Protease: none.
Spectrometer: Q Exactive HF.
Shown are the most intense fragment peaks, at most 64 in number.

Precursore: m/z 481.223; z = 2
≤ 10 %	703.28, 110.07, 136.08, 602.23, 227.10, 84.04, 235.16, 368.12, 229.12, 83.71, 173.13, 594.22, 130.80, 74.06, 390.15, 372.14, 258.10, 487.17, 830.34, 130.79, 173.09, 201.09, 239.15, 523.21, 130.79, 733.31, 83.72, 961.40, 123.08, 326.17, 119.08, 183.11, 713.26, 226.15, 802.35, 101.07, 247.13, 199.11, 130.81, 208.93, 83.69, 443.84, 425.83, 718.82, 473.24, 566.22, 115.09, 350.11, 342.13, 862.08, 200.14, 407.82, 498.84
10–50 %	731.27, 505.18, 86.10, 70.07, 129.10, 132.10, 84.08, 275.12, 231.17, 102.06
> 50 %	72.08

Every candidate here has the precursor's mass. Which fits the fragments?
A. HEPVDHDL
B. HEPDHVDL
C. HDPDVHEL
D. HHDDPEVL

Answer: D, HHDDPEVL. For the b and y ions, the match counts are 3 for A, 3 for B, 2 for C and 8 for D.

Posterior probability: 99%
Annotated peaks:
* 70.07 = imm(P)
* 72.08 = imm(V)
* 84.04 = imm(E-H2O)
* 86.10 = imm(L/I)
* 102.06 = imm(E)
* 110.07 = imm(H)
* 132.10 = y1
* 199.11 = internal-PE-CO
* 227.10 = internal-PE
* 229.12 = internal-EV
* 231.17 = y2
* 247.13 = a2
* 275.12 = b2
* 326.17 = internal-PEV
* 342.13 = internal-DPE
* 368.12 = internal-HDD
* 372.14 = b3-H2O
* 390.15 = b3
* 487.17 = b4-H2O
* 505.18 = b4
* 602.23 = b5
* 703.28 = a6
* 713.26 = b6-H2O
* 731.27 = b6
* 830.34 = b7